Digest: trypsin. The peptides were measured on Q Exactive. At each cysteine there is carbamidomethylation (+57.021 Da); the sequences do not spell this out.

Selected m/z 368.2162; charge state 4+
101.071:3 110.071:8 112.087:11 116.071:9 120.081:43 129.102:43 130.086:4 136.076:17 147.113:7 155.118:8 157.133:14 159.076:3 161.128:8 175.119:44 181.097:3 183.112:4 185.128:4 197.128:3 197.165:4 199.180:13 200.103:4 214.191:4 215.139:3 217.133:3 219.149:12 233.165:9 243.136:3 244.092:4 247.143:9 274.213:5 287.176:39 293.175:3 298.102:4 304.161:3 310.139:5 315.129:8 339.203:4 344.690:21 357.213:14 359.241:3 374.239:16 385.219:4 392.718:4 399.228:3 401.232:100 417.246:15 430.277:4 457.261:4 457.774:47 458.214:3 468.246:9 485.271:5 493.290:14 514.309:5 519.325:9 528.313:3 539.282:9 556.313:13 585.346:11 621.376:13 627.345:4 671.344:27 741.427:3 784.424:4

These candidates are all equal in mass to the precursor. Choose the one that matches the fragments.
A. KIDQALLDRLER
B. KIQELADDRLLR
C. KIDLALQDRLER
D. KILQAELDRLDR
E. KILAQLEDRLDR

Answer: A
Matches (b and y ions) = 12 for A, 1 for B, 6 for C, 1 for D and 1 for E.

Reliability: almost certain
Annotated peaks:
101.071,immonium Q
112.087,immonium R-NH3
157.133,internal AL-CO
175.119,y1
185.128,internal AL
200.103,internal QA
214.191,a2
243.136,b4++
244.092,internal DQ
287.176,y4++
304.161,y2
315.129,internal DQA
339.203,b3-H2O
344.690,y5++
357.213,b3
385.219,internal LDR
392.718,y6-NH3++
401.232,y6++
417.246,y3
457.774,y7++
468.246,b4-NH3
485.271,b4
493.290,y8++
528.313,a5
539.282,b5-NH3
556.313,b5
671.344,y5-NH3
784.424,y6-NH3